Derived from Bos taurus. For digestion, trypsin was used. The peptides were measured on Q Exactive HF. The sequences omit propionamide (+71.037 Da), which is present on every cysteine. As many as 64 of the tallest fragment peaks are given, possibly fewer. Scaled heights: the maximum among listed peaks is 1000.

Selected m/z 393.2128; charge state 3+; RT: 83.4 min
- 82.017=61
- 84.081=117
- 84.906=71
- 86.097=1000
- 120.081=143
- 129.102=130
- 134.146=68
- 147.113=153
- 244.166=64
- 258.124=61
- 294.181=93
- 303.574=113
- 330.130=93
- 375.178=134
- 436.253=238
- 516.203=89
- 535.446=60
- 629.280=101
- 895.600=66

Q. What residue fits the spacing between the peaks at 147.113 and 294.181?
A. The separation is 147.068, consistent with phenylalanine (F) at residue mass 147.068.

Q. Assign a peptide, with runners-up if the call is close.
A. WAEELIAAFK
Estimated confidence: secure
Lower-ranked matches: none in contention

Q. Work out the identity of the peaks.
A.
K-NH3 immonium 84.081
L/I immonium 86.097
F immonium 120.081
y_1-H2O 129.102
y_1 147.113
b_2 258.124
y_2 294.181
AEE internal 330.130
y_4 436.253
b_4 516.203